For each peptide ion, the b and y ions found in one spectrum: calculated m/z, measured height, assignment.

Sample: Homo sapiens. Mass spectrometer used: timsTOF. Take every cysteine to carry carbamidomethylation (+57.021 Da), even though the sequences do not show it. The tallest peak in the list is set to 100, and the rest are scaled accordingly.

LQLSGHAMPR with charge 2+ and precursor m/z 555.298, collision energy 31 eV
242.150 39 b2
272.172 48 y2
355.234 28 b3
403.212 24 y3
442.266 33 b4
474.249 45 y4
611.308 35 y5
636.346 36 b6
668.330 100 y6
707.383 23 b7
755.362 81 y7
838.424 17 b8
868.446 59 y8
935.477 12 b9
996.504 85 y9

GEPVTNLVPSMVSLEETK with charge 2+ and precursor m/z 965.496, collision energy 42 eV
383.193 70 b4
484.240 47 b5
506.246 50 y4
598.283 100 b6
706.362 62 y6
711.367 34 b7
810.436 62 b8
936.471 82 y8
1023.503 23 y9
1120.555 52 y10
1219.624 56 y11
1332.708 21 y12
1446.751 27 y13

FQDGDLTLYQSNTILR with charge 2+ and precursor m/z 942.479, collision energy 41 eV
276.134 18 b2
288.203 26 y2
391.161 31 b3
401.287 19 y3
448.183 6 b4
502.335 10 y4
563.210 52 b5
616.378 21 y5
676.294 67 b6
703.410 65 y6
777.341 42 b7
831.468 82 y7
890.425 37 b8
994.532 100 y8
1053.489 25 b9
1107.616 57 y9
1181.547 15 b10
1208.663 57 y10
1268.579 4 b11
1321.747 14 y11
1382.622 2 b12
1436.774 7 y12
1483.670 2 b13
1493.796 4 y13
1596.754 1 b14
1608.823 8 y14